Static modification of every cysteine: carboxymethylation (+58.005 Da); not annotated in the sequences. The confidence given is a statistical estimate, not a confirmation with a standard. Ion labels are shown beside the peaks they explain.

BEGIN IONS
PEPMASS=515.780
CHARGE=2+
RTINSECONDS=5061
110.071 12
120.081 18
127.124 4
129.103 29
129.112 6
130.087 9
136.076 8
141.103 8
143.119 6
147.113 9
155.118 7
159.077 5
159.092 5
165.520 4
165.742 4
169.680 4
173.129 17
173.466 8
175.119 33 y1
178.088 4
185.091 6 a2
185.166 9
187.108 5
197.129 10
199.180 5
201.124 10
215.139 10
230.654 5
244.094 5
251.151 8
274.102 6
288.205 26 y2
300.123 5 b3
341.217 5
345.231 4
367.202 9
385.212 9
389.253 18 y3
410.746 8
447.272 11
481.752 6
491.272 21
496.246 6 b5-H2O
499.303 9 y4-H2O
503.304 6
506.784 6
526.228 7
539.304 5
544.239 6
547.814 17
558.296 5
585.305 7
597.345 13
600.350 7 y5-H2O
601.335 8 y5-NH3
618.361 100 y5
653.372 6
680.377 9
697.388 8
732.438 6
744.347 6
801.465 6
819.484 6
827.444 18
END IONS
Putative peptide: [-17.0265]-QTSITQTIR
Chance of being right: 98%
PTMs: cyclisation to pyroglutamate on the N-terminus | Calculated mass: 1029.5455 Da | Bond coverage: 5 of 8 | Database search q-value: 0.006 | Protein match: Inactive rhomboid protein 1 (RHBDF1, Q96CC6) | Position in protein: 74-82 | Protein's organism: Homo sapiens | Measured neutral mass: 1029.545 Da

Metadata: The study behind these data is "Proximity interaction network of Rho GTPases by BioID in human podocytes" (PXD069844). The origin of the sample is Homo sapiens. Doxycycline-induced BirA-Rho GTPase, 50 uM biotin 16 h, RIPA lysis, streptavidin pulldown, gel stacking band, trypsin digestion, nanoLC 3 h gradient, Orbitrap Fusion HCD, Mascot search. Sample conditions: material: immortalized podocytes, streptavidin pulldown; treatment: BioID bait Rac1; genotype: wild type. The digestion used trypsin. Instrument: Orbitrap Fusion.